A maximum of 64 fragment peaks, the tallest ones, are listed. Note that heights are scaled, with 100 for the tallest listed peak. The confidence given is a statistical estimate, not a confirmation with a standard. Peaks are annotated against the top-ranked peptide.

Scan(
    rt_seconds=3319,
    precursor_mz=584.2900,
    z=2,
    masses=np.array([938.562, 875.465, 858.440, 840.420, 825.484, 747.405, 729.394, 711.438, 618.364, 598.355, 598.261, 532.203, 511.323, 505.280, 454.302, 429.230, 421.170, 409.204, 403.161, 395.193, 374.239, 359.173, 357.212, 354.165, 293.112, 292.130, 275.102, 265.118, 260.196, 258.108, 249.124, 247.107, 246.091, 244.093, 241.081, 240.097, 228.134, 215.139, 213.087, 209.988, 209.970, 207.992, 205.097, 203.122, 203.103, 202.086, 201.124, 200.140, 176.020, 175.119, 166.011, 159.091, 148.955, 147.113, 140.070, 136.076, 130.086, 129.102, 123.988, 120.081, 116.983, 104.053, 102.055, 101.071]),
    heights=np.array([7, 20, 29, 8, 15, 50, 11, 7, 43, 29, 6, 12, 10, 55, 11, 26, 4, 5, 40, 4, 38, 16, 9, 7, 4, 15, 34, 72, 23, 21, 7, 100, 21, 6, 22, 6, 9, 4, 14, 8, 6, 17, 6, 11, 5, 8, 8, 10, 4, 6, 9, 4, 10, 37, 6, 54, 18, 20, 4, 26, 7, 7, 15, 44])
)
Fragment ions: y1+ = 147.113, y2+ = 260.196, y3+ = 374.239, y4+ = 505.280, y5+ = 618.364, y6+ = 747.405, y7+ = 875.465, b2+ = 293.112, b3+ = 421.170, y1-H2O+ = 129.102, y1-NH3+ = 130.086, y3-NH3+ = 357.212, y6-H2O+ = 729.394, y7-NH3+ = 858.440, y7-H2O++ = 429.230, b2-H2O+ = 275.102, b3-H2O+ = 403.161, b4-H2O+ = 532.203, a1+ = 102.055, a2+ = 265.118, int. NI-CO = 200.140, int. NI = 228.134, int. QE-H2O = 240.097, int. MN = 246.091, int. QE = 258.108, int. YQ = 292.130, int. LMN = 359.173, immonium Q = 101.071, immonium M = 104.053, immonium Y = 136.076
Best hit: EYQELMNIK
Est. probability: 99%
Mods: none
Molecular formula: C51H82N12O17S
Monoisotopic mass: 1166.5642 Da
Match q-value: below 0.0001
Taxon: Homo sapiens

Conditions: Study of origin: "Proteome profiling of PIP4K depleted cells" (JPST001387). The analysed material came from Homo sapiens. The sample: strain: U2OS; material: cells. Protease used: trypsin. Spectra from Q Exactive.